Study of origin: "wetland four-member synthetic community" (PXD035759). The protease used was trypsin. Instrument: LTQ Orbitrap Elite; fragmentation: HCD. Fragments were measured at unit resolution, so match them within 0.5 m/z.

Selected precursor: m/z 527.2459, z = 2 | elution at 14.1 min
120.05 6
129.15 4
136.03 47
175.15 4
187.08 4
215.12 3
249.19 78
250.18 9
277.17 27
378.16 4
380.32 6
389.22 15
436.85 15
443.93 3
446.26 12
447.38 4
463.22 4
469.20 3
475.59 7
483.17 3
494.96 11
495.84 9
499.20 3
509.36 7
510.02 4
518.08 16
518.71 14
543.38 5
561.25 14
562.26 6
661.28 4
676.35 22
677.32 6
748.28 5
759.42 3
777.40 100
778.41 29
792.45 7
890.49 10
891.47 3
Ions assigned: 175.15 y1, 249.19 a2, 277.17 b2, 378.16 b3, 389.22 y7++, 436.85 y8-H2O++, 446.26 y4, 447.38 y4 isotope, 518.08 precursor-H2O++, 543.38 y5-H2O, 561.25 y5, 562.26 y5 isotope, 676.35 y6, 677.32 y6 isotope, 759.42 y7-H2O, 777.40 y7, 778.41 y7 isotope, 890.49 y8, 891.47 y8 isotope
Putative peptide: YLTDDEAAR
P(correct): 99%
Competing matches: none in contention
Modified residues: none
Molecular formula: C44H68N12O18
Calculated mass: 1052.4775 Da
Precursor error: -0.2 ppm
Protein match: Class II aldolase/adducin family protein (Ccel_1290, B8I0S1)
Taxon: Ruminiclostridium cellulolyticum
Observed mass: 1052.477 Da